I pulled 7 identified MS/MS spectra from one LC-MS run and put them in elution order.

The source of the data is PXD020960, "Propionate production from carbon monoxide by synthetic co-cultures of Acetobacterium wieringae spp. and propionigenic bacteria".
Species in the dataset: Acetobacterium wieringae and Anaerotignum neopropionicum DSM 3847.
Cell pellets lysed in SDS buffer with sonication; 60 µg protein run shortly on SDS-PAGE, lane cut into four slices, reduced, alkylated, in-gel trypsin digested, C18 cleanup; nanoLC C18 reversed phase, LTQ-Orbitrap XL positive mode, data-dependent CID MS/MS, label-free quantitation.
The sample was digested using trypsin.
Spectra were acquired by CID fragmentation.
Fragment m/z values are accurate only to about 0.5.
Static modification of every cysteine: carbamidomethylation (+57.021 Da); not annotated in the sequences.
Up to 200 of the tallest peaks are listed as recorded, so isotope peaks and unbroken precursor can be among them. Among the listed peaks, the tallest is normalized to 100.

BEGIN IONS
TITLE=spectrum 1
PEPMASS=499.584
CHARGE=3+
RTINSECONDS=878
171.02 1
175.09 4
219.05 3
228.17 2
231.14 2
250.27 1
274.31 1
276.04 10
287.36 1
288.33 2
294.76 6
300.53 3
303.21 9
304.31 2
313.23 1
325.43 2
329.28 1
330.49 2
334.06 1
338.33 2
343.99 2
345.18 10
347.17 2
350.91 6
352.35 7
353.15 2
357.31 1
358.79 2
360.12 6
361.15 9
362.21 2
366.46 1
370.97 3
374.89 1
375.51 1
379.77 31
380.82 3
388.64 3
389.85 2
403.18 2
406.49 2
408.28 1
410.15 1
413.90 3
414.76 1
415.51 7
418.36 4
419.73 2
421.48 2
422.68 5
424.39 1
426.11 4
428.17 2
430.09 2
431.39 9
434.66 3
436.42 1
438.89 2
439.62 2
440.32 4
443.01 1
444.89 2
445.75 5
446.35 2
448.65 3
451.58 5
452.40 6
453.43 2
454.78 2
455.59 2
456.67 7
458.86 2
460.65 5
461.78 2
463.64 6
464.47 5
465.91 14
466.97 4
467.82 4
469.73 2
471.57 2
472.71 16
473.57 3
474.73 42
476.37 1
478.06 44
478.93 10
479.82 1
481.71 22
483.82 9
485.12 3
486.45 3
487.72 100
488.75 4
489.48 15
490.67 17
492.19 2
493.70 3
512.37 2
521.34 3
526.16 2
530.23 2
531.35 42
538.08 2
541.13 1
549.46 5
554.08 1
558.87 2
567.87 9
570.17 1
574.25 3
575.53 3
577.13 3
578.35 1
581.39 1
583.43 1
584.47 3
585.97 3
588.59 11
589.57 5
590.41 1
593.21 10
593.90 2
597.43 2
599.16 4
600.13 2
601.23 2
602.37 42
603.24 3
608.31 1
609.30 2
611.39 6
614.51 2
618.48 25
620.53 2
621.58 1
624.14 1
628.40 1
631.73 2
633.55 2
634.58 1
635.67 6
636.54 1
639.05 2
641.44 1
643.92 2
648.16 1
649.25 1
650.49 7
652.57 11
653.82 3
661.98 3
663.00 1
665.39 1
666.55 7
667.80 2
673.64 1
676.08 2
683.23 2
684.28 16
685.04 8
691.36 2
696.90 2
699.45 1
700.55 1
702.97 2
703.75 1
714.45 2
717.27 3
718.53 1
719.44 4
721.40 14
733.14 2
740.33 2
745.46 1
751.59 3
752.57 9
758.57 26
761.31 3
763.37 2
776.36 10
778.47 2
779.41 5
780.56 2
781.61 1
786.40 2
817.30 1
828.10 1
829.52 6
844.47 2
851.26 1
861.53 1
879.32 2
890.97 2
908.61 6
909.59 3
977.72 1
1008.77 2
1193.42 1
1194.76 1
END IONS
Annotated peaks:
175.09 y1 +R
345.18 y3 +GL
531.35 y5 +GE
618.48 y6 +S
719.44 y7 +T
776.36 y8 +G
474.73 y10^2+ +TA
276.04 b2 +FK
549.46 b5 +SGE
650.49 b6 +T
721.40 b7 +A
361.15 b7^2+
778.47 b8 +G
483.82 b10^2+ +TS
379.77 y8-18^2+
465.91 y10-18^2+
602.37 y13-18^2+
431.39 b9-18^2+
567.87 y12^2+ or b12-18^2+
Best hit: FKSGETAGTSGEGLR
ID confidence: very strong, 99%
Molecular formula: C62H101N19O24
Share of listed intensity explained: 29%
Cleavages seen: 9 of 14

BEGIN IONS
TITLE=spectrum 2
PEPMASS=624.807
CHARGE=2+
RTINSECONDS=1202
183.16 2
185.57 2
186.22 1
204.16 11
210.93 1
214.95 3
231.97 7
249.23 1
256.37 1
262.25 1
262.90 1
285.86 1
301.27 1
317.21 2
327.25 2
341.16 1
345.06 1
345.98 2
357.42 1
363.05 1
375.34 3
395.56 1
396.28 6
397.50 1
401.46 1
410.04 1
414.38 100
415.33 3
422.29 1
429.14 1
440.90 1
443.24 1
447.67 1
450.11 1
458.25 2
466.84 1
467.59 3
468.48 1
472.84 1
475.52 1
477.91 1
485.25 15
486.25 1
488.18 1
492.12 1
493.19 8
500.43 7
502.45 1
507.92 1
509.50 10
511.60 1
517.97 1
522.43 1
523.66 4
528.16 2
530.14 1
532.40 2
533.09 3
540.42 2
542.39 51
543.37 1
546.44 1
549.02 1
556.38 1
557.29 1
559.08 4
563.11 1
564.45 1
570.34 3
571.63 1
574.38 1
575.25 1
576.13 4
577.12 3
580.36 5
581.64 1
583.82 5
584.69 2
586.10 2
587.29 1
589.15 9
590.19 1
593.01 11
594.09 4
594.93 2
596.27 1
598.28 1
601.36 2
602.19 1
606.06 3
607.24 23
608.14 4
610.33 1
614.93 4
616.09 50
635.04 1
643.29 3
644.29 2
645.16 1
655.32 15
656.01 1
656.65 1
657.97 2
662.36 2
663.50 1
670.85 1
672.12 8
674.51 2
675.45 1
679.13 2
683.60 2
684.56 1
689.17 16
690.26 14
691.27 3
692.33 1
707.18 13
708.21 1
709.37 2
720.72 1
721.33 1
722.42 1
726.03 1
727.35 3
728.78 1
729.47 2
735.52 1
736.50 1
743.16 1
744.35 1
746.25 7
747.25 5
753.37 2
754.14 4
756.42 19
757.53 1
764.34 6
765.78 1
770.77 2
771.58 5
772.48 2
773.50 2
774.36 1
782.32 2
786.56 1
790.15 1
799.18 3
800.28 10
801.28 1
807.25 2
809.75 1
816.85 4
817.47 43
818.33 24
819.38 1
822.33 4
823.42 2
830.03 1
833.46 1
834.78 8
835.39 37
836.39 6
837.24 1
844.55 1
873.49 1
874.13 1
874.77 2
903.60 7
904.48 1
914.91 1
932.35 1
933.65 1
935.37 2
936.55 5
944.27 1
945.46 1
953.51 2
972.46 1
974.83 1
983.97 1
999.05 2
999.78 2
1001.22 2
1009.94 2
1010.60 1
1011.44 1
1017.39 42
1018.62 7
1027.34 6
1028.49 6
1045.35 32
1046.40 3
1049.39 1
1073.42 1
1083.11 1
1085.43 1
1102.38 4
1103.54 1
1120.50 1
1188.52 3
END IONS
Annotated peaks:
204.16 y2 +GK
317.21 y3 +I
414.38 y4 +P
485.25 y5 +A
542.39 y6 +G
655.32 y7 +L
756.42 y8 +T
903.60 y9 +M[+15.9949]
1017.39 y10 +N
509.50 y10^2+
589.15 y11^2+ +C
231.97 b2 +AC
493.19 b4 +NM[+15.9949]
707.18 b6 +TL
764.34 b7 +G
835.39 b8 +A
1045.35 b10 +PI
1102.38 b11 +G
396.28 y4-18
576.13 b5-18
689.17 b6-18
746.25 b7-18
1027.34 b10-18
1028.49 b10-17
616.09 parent-18^2+
415.33 y4 iso1
486.25 y5 iso1
543.37 y6 iso1
708.21 b6 iso1
757.53 y8 iso1
836.39 b8 iso1
904.48 y9 iso1
1046.40 b10 iso1
1103.54 b11 iso1
Best hit: ACNM[+15.9949]TLGAPIGK
ID confidence: very strong, 99%
Molecular formula: C51H89N15O17S2
Share of listed intensity explained: 56%
Cleavages seen: 11 of 11

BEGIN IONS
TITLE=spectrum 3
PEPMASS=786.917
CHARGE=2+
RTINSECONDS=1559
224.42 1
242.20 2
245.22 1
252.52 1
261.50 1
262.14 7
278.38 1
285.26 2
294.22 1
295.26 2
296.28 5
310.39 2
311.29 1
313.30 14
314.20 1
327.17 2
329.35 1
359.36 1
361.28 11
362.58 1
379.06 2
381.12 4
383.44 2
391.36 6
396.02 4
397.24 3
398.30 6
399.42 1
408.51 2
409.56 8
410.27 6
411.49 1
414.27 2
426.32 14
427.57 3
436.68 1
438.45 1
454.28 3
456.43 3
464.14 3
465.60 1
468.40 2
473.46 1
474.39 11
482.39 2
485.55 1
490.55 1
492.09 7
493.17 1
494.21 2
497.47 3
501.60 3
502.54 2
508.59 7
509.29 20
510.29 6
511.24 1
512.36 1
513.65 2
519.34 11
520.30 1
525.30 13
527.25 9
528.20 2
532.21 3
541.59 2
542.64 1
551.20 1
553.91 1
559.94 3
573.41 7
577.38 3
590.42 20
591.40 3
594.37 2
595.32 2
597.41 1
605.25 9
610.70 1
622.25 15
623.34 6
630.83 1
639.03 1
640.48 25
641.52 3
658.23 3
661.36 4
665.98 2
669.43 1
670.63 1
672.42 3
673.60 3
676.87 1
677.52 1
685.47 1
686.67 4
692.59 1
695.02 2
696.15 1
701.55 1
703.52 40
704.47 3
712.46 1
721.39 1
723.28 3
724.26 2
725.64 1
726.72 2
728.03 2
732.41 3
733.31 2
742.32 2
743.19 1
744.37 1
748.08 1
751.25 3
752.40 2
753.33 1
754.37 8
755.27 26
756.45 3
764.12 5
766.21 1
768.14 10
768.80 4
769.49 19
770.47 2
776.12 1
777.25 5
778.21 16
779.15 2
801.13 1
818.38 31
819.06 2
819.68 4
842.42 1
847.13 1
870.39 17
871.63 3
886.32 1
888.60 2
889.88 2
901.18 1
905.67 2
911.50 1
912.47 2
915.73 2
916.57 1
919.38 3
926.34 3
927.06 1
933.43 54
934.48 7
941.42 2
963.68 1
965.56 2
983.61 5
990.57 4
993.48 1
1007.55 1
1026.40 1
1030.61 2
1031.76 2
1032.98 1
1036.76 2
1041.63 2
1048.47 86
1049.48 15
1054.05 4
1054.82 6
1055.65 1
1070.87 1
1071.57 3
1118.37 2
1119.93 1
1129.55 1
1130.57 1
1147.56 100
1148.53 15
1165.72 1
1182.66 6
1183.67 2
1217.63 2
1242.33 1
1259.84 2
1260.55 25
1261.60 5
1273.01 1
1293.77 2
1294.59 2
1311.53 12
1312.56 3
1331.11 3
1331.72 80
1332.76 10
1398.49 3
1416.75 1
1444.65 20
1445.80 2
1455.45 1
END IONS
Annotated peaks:
262.14 y2 +SR
391.36 y3 +E
519.34 y4 +Q
590.42 y5 +A
703.52 y6 +L
818.38 y7 +D
933.43 y8 +D
1048.47 y9 +D
1147.56 y10 +V
1260.55 y11 +I
1331.72 y12 +A
1444.65 y13 +I
313.30 b3 +KIA
426.32 b4 +I
525.30 b5 +V
640.48 b6 +D
755.27 b7 +D
870.39 b8 +D
983.61 b9 +L
1182.66 b11 +AQ
1311.53 b12 +E
295.26 b3-18
296.28 b3-17
1294.59 b12-17
398.30 a4
497.47 a5
622.25 b6-18 or y11-18^2+
778.21 parent-18^2+
520.30 y4 iso1
591.40 y5 iso1
641.52 b6 iso1
704.47 y6 iso1
756.45 b7 iso1
934.48 y8 iso1
1049.48 y9 iso1
1148.53 y10 iso1
1183.67 b11 iso1
1261.60 y11 iso1
1312.56 b12 iso1
1332.76 y12 iso1
1445.80 y13 iso1
Best hit: KIAIVDDDLAQESR
ID confidence: very strong, 99%
Molecular formula: C66H113N19O25
Share of listed intensity explained: 64%
Cleavages seen: 12 of 13

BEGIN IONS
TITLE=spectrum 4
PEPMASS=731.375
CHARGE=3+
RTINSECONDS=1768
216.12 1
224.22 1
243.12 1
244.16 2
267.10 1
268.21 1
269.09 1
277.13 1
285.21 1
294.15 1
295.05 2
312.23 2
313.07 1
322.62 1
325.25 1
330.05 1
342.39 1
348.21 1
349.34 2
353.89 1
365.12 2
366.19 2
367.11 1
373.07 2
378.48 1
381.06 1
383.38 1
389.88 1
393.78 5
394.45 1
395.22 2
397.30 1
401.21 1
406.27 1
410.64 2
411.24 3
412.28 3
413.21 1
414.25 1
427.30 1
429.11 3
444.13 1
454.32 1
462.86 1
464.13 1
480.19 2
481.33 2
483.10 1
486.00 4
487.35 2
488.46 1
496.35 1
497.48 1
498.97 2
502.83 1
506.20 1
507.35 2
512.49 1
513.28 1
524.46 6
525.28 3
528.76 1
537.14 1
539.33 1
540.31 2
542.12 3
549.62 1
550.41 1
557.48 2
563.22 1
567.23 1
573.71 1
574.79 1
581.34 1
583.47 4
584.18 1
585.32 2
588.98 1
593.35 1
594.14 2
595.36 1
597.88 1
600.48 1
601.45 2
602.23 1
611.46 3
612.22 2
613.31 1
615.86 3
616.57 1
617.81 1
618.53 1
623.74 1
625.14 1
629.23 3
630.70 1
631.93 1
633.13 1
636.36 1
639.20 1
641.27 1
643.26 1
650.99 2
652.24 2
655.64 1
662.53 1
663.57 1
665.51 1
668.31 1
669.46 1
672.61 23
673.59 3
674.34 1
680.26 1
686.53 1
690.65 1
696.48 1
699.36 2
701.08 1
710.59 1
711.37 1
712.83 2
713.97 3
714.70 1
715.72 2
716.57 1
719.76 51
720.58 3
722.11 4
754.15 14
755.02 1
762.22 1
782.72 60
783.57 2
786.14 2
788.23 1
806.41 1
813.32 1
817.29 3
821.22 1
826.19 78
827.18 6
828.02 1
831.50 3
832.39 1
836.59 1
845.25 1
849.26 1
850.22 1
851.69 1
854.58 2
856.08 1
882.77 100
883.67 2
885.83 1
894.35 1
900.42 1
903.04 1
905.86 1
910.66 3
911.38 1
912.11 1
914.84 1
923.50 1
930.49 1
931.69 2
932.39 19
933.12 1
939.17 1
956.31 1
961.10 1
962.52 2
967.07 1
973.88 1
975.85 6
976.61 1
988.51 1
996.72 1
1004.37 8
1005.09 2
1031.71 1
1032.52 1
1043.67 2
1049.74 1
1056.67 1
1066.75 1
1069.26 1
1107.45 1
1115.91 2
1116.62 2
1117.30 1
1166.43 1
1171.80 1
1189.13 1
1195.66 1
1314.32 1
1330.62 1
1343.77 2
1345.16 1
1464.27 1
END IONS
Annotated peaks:
672.61 y13^2+
754.15 y14^2+ +Y
782.72 y15^2+ +G
826.19 y16^2+ +S
882.77 y17^2+ +I
932.39 y18^2+ +V
429.11 b5
542.12 b6 +I
629.23 b7 +S
411.24 b5-18
Best hit: ANGSVISGYPGGEFKPGNAITR
ID confidence: strong, 90%
Molecular formula: C96H150N28O31
Share of listed intensity explained: 50%
Cleavages seen: 6 of 21

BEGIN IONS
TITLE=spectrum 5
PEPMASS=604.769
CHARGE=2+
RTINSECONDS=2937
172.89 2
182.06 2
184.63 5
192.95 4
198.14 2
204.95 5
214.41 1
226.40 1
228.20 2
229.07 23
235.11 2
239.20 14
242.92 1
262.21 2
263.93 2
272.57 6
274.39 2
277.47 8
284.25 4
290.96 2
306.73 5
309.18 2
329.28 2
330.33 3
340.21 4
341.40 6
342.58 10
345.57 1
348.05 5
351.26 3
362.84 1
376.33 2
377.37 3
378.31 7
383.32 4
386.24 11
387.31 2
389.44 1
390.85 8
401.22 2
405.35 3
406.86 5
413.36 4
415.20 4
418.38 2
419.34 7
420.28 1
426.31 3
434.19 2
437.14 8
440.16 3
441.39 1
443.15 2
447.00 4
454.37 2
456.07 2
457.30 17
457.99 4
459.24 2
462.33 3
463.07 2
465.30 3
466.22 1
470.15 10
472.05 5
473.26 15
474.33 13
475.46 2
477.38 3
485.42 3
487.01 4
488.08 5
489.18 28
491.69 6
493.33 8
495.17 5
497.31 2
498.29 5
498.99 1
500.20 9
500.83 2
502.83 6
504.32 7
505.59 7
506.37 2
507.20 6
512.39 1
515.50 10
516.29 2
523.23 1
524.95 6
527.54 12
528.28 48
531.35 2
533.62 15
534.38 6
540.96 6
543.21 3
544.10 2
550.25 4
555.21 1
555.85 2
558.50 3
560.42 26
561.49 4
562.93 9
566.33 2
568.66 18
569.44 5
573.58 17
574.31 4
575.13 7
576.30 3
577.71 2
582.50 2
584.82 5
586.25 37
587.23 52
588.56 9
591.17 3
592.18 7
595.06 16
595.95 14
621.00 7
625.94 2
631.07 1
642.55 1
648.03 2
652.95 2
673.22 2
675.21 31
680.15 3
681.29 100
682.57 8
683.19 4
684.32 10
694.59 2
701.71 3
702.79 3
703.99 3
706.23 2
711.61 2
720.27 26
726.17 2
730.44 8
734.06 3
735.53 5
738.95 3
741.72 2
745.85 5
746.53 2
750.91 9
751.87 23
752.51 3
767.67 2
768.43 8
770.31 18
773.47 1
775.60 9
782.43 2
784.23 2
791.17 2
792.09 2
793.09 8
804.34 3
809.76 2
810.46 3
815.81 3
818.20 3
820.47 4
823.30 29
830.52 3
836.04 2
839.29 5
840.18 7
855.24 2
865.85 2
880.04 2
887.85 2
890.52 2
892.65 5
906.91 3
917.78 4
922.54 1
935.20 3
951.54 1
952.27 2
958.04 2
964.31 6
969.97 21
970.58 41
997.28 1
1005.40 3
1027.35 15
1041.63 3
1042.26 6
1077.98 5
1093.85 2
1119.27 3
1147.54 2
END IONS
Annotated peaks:
182.06 y1 +Y
239.20 y2 +G
386.24 y3 +F
457.30 y4 +A
528.28 y5 +A
675.21 y6 +F
681.29 b6
823.30 b8 +AA
970.58 b9 +F
1027.35 b10 +G
387.31 y3 iso1
Best hit: FGEEAFAAFGY
ID confidence: very strong, 99%
Molecular formula: C59H73N11O17
Share of listed intensity explained: 24%
Cleavages seen: 6 of 10

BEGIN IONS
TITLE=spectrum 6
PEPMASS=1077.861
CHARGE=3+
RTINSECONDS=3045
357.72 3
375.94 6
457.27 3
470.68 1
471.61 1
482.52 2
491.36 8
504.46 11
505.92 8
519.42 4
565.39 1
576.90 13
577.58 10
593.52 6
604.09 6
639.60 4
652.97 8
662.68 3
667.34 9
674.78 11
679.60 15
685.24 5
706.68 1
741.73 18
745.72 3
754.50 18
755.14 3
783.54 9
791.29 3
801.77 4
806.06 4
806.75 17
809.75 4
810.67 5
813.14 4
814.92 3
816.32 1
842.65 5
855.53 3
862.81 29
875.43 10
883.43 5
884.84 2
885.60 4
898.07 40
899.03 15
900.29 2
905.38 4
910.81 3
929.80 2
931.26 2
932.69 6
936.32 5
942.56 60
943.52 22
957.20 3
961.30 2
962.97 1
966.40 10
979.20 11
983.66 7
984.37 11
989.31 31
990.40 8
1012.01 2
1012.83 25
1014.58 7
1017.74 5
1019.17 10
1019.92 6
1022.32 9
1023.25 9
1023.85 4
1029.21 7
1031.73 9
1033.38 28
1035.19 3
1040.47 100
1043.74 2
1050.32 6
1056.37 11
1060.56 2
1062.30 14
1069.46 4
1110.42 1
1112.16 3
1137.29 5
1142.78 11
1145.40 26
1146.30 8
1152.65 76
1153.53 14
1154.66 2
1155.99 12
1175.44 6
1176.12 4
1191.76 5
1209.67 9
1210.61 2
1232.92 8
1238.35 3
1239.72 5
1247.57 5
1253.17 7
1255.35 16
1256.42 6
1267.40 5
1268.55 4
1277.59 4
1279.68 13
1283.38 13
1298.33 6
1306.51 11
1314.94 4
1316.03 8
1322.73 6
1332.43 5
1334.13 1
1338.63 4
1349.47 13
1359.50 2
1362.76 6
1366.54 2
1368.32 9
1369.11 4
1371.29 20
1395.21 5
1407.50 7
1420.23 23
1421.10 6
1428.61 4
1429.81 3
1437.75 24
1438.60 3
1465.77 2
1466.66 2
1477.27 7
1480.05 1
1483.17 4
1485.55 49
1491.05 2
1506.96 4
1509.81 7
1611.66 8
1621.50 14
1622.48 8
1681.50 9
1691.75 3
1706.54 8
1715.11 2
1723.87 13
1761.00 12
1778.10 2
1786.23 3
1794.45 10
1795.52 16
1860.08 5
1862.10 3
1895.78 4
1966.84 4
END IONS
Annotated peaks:
491.36 y4
942.56 y8
1152.65 y10 +PI
576.90 y10^2+
1322.73 y12 +GL
1437.75 y13 +N[+0.9840]
755.14 y14^2+ +A
875.43 y16^2+ +QL
932.69 y17^2+ +N
989.31 y18^2+ +L
1239.72 y22^2+
1283.38 y23^2+ +S
504.46 b4
667.34 b5 +Y
754.50 b6 +S
883.43 b7 +E
1255.35 b10 +ENE
1723.87 b14
862.81 b14^2+
898.07 b15^2+ +A
1966.84 b17 +N[+0.9840]G
1040.47 b18^2+ +L
1145.40 b20^2+ +PI
1209.67 b21^2+ +K
1371.29 b24^2+ +PII
1485.55 b26^2+ +DL
1031.73 b18-18^2+
984.37 b17^2+ or a8
943.52 y8 iso1
1153.53 y10 iso1
1256.42 b10 iso1
1438.60 y13 iso1
Best hit: INEM[+15.9949]YSEENELNQLAN[+0.9840]GLPIKPIIDLED
ID confidence: strong, 95%
Molecular formula: C140H223N33O52S
Share of listed intensity explained: 46%
Cleavages seen: 16 of 27

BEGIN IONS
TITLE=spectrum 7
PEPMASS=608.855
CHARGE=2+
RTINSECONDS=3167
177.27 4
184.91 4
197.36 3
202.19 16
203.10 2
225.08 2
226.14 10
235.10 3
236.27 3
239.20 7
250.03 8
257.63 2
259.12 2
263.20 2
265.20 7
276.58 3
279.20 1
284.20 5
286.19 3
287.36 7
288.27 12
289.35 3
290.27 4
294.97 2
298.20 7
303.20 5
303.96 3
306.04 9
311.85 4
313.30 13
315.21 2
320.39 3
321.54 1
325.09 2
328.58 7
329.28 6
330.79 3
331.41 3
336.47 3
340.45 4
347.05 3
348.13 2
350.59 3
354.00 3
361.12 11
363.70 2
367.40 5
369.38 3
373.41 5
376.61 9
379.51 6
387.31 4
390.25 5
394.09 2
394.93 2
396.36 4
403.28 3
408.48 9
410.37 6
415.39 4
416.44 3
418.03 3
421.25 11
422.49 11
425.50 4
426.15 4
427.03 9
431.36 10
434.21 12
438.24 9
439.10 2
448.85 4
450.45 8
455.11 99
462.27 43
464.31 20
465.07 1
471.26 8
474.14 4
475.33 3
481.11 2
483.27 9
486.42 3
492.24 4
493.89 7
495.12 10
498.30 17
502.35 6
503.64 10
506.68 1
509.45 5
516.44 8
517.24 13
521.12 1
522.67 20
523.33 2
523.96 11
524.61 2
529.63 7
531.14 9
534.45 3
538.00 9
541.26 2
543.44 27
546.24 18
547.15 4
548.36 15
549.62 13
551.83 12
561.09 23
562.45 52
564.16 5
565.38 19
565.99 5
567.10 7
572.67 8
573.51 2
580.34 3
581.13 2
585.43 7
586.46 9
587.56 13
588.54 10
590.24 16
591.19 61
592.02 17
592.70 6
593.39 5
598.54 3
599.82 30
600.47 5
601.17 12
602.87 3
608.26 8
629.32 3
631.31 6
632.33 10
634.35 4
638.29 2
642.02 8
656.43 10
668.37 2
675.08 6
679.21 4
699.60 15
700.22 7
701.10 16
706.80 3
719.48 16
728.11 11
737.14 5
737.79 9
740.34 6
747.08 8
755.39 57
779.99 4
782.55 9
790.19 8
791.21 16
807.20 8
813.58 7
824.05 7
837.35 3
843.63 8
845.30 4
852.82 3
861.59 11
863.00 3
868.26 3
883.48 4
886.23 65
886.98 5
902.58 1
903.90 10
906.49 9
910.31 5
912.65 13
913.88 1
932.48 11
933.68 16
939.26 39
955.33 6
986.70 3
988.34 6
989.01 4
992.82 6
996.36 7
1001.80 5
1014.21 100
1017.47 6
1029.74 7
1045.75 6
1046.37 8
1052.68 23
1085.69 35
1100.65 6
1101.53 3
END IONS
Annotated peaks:
462.27 y4
561.09 y5 +V
632.33 y6 +A
719.48 y7 +S
933.68 y9 +LT
284.20 b3 +VLA
498.30 b5 +LT
585.43 b6 +S
656.43 b7 +A
755.39 b8 +V
1085.69 b11 +MQA
599.82 parent-18^2+
Best hit: VLALTSAVMQAL
ID confidence: very strong, 99%
Molecular formula: C54H97N13O16S
Share of listed intensity explained: 15%
Cleavages seen: 6 of 11